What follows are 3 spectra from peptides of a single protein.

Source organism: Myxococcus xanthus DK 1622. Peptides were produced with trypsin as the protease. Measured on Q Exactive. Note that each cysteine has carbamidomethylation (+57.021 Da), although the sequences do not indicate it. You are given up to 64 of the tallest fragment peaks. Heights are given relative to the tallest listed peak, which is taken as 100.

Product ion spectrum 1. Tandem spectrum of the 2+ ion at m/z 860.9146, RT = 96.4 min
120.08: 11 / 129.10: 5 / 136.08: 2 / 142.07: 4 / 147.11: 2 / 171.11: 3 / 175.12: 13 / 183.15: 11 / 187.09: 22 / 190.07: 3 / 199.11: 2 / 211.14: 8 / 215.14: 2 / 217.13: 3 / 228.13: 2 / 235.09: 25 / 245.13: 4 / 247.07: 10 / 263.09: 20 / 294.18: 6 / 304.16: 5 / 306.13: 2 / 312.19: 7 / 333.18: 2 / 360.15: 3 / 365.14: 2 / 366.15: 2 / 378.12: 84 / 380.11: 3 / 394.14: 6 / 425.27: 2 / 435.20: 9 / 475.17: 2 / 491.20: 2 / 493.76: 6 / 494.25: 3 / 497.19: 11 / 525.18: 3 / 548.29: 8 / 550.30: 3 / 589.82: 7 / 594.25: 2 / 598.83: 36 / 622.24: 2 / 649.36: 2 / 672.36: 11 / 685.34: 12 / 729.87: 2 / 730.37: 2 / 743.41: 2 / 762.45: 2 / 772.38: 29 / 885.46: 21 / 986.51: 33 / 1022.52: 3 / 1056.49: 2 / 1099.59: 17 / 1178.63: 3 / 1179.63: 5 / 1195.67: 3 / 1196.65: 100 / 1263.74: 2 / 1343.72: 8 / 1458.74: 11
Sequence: MMDFPLTLSHLMER
Match probability: 0.99
Identified fragments: imm F 120.08; y1+ 175.12; PL-CO internal 183.15; PL internal 211.14; LT internal 215.14; FP-CO internal 217.13; a2+ 235.09; FP internal 245.13; MD internal 247.07; b2+ 263.09; PLT-H2O internal 294.18; y2+ 304.16; PLT internal 312.19; DFP internal 360.15; b3+ 378.12; MDF internal 394.14; PLTL internal 425.27; y3+ 435.20; MDFP internal 491.20; y8++ 493.76; a4+ 497.19; b4+ 525.18; y4+ 548.29; y9++ 550.30; y10-H2O++ 589.82; a5+ 594.25; y10++ 598.83; b5+ 622.24; PLTLSH internal 649.36; y11++ 672.36; y5+ 685.34; y12++ 729.87; y12++ M+1 730.37; y6+ 772.38; y7+ 885.46; y8+ 986.51; y9+ 1099.59; y10-H2O+ 1178.63; y10-NH3+ 1179.63; y10+ 1196.65; y11+ 1343.72; y12+ 1458.74

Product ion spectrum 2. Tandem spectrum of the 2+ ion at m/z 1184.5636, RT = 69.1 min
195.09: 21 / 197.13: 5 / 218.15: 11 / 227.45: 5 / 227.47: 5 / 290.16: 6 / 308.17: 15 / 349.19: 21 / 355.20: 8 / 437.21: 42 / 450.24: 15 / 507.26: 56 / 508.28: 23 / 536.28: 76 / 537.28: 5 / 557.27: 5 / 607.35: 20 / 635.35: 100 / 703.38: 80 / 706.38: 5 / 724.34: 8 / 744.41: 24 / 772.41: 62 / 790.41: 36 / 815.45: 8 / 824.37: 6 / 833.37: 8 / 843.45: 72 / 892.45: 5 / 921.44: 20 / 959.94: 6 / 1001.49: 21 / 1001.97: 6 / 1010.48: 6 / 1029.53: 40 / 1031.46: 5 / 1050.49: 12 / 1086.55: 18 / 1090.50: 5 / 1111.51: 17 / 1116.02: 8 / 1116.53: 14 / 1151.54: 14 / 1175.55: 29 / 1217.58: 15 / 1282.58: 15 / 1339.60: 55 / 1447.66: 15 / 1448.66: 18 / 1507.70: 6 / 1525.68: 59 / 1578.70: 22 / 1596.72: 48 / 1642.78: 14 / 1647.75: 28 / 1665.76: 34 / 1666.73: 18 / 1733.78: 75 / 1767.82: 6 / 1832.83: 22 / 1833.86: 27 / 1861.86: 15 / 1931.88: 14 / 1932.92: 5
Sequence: HGLEVVHAWGMTEMSPVGTMAK
Match probability: 0.99
Identified fragments: b2+ 195.09; PV internal 197.13; y2+ 218.15; b3-H2O+ 290.16; b3+ 308.17; y3+ 349.19; PVGT internal 355.20; b4+ 437.21; y4+ 450.24; y5+ 507.26; a5+ 508.28; b5+ 536.28; a6+ 607.35; b6+ 635.35; y7+ 703.38; b13++ 724.34; a7+ 744.41; b7+ 772.41; y8+ 790.41; a8+ 815.45; b15-H2O++ 824.37; b15++ 833.37; b8+ 843.45; y9+ 921.44; b18++ 959.94; b19++ 1010.48; b9+ 1029.53; y10+ 1050.49; b10+ 1086.55; b21++ 1111.51; y21++ 1116.02; y21++ M+1 1116.53; y11+ 1151.54; precursor-H2O++ 1175.55; b11+ 1217.58; y12+ 1282.58; y13+ 1339.60; b13+ 1447.66; b13+ M+1 1448.66; y14+ 1525.68; b14+ 1578.70; y15+ 1596.72; b15-H2O+ 1647.75; b15+ 1665.76; y16+ 1733.78; y17+ 1832.83; b17+ 1861.86; y18+ 1931.88

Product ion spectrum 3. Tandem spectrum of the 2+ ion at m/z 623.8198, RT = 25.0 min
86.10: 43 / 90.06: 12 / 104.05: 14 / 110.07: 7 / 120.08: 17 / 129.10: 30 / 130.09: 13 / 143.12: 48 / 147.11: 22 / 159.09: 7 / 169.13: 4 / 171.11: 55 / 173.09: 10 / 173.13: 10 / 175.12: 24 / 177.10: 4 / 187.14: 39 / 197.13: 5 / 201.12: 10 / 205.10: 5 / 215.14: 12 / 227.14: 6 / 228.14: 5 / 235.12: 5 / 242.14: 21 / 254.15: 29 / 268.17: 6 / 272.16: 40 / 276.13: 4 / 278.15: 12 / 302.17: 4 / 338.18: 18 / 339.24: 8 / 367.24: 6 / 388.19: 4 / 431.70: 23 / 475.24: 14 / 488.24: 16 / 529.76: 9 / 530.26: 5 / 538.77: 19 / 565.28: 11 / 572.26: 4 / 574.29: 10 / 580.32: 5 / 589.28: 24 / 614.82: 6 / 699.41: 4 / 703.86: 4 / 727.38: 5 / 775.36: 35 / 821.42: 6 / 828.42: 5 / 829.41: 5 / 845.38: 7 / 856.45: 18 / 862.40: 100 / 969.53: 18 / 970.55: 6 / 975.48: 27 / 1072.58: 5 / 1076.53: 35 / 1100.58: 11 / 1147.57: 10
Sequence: VATLSWNHYR
Match probability: 0.99
Identified fragments: imm L/I 86.10; imm H 110.07; a2+ 143.12; imm W 159.09; b2+ 171.11; AT internal 173.09; LS-CO internal 173.13; y1+ 175.12; TL-CO internal 187.14; TL-H2O internal 197.13; LS internal 201.12; TL internal 215.14; b3-H2O+ 254.15; b3+ 272.16; TLS internal 302.17; y2+ 338.18; b4-H2O+ 367.24; y5++ 388.19; y6++ 431.70; y3+ 475.24; y7++ 488.24; y8-H2O++ 529.76; y8-NH3++ 530.26; y8++ 538.77; y9-H2O++ 565.28; y4-NH3+ 572.26; y9++ 574.29; y4+ 589.28; precursor-H2O++ 614.82; y5+ 775.36; y6-NH3+ 845.38; y6+ 862.40; y7+ 975.48; y8+ 1076.53; y9+ 1147.57

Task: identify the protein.
Medium-chain fatty acid--CoA ligase (alkK, Q1CYM5).

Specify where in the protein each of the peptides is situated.
MMDFPLTLSHLMER (6-19), VATLSWNHYR (68-77), HGLEVVHAWGMTEMSPVGTMAK (317-338).

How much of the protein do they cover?
That is 46 of 547 residues, so 8%.